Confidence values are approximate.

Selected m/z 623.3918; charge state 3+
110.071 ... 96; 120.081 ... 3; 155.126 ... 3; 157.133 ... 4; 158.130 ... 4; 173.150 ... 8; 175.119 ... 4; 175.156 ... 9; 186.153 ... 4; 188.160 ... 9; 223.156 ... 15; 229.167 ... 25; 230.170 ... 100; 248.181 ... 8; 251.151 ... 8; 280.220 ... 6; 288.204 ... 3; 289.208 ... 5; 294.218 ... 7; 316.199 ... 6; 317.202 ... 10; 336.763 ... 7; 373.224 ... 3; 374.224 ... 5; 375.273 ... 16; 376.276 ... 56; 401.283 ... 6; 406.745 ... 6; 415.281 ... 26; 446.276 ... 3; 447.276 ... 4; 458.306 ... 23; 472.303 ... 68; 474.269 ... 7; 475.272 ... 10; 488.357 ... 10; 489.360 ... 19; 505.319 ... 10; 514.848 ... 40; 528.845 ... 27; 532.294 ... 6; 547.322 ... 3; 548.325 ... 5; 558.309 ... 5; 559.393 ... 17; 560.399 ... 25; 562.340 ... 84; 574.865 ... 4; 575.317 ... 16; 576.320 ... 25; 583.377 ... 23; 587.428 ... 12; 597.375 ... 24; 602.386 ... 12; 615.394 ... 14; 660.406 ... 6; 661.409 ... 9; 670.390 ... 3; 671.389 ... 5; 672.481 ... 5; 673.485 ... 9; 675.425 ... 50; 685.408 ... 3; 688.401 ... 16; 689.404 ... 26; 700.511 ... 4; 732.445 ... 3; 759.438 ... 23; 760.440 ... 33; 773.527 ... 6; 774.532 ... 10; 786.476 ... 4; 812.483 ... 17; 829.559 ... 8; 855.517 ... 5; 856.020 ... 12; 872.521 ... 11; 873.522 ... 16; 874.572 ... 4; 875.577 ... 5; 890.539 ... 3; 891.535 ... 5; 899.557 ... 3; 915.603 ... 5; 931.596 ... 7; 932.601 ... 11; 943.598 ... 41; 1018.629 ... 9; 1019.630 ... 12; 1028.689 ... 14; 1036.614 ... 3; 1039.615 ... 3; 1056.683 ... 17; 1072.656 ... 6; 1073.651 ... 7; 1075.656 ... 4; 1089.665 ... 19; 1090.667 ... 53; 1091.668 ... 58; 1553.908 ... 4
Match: [+229.1629]-K[+229.1629]IENIHIGEK[+229.1629] (confident)
PTMs: a TMT 6/10/11-plex tag on the N-terminus, a TMT 6/10/11-plex tag on K1 and a TMT 6/10/11-plex tag on K10 | Elemental formula: C76[13C]12H149N18[15N]3O22 | Theoretical neutral mass: 1867.1500 Da | Error: +1.9 ppm | Explained intensity: 45% | Bonds covered: 9 of 9 | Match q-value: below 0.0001 | Measured neutral mass: 1867.154 Da
Assignments:
376.276: y1
505.319: y2
562.340: y3
675.425: y4
812.483: y5
406.745: y5^2+
1039.615: y7
587.428: b1
294.218: b1^2+
700.511: b2
829.559: b3
415.281: b3^2+
943.598: b4
472.303: b4^2+
1056.683: b5
528.845: b5^2+
597.375: b6^2+
576.320: y8-NH3^2+
915.603: a4
1028.689: a5
110.071: imm. H
230.170: cleaved tag

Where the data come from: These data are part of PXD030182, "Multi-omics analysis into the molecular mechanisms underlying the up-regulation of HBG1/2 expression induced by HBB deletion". Biological source: Homo sapiens. Conditions of this sample: strain: HUDEP2; material: cells; mixed conditions: wild type and HBB knockout. The peptides result from digestion with trypsin. Fragment spectra were generated by HCD and measured on LTQ Orbitrap.